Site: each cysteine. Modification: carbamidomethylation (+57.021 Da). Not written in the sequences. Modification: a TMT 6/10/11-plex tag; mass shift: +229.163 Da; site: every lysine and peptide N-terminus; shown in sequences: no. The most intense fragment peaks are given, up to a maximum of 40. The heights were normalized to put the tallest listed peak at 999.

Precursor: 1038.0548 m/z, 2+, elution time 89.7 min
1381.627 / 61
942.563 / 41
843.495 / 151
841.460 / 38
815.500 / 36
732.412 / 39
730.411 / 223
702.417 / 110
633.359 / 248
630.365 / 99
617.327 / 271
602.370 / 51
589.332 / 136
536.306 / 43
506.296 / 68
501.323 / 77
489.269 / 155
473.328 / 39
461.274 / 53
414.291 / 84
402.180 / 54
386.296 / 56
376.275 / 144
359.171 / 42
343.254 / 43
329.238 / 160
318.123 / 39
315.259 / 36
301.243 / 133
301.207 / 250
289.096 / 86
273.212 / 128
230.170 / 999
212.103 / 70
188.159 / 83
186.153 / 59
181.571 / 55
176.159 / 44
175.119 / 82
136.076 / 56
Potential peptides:
1. VCQLLVNEQEPCK (secure, 99%)
Chemical formula: C83[13C]8H153N21[15N]2O27S2
Calculated mass: 2074.0957 Da
Share of listed intensity explained: 64%
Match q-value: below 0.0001
Species: Mus musculus
Precursor neutral mass: 2074.095 Da
Order taken from the database: N7-E10
What each peak is: 376.275 y1, 536.306 y2, 633.359 y3, 329.238 b1, 489.269 b2, 617.327 b3, 730.411 b4, 843.495 b5, 942.563 b6, 301.243 a1, 461.274 a2, 589.332 a3, 702.417 a4, 815.500 a5, 402.180 internal CQL, 230.170 cleaved tag

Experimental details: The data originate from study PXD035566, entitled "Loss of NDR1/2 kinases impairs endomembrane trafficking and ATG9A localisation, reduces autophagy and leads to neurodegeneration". The sample was taken from Mus musculus. Sample conditions: strain: C57BL/6J background; material: hippocampus; time: postnatal day 20; extract: total proteome (phospho-enrichment flow-through), high-pH reversed-phase fraction; tmt mix: 5 control and 5 Ndr1/2 double knockout hippocampi; fraction: high-pH fraction 4. Proteolytic enzyme: trypsin. Recorded with HCD fragmentation (instrument: Orbitrap Eclipse).